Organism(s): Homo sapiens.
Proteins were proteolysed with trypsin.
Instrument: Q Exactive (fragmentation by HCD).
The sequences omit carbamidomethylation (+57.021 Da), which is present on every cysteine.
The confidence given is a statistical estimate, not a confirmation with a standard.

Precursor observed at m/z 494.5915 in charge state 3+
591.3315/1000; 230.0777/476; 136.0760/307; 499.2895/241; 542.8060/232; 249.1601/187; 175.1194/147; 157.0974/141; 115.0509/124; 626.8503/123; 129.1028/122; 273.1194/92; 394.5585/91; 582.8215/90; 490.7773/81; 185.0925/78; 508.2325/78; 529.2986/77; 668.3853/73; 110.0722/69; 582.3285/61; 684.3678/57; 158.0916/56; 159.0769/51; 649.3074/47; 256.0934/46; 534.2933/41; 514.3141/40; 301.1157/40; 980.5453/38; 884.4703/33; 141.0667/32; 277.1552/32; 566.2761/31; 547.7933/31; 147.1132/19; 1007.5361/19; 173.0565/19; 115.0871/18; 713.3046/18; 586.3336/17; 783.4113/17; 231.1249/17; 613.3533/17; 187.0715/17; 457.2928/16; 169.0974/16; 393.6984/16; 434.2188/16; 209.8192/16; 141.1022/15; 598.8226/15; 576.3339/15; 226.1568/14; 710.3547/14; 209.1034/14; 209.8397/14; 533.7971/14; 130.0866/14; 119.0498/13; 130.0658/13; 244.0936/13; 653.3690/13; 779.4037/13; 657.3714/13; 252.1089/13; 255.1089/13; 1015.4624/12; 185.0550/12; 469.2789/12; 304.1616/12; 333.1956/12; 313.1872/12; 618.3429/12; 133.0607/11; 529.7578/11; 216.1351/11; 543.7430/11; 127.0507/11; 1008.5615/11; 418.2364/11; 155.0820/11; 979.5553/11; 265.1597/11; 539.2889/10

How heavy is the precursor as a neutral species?
The expression (m/z − 1.00728) × 3 evaluates to 1480.753 Da.

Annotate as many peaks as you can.
175.12 [y1], 499.29 [y8^2+], 542.81 [y9^2+], 591.33 [y10^2+], 626.85 [y11^2+], 418.24 [y11^3+], 684.37 [y12^2+], 115.05 [b2], 230.08 [b3], 301.12 [b4], 158.09 [y1-17], 979.56 [y8-18], 980.55 [y8-17], 490.78 [y8-17^2+], 533.80 [y9-18^2+], 534.29 [y9-17^2+], 582.33 [y10-18^2+], 582.82 [y10-17^2+], 618.34 [y11-17^2+], 273.12 [a4], 141.10 [AP-28 internal], 157.10 [PS-28 internal], 159.08 [DA-28 internal], 169.10 [AP internal], 173.06 [GD internal], 185.09 [PS internal], 187.07 [DA internal], 216.14 [SK internal], 244.09 [GDA internal], 313.19 [PSK internal]

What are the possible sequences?
GGDAPSPSKRPWAR - 0.99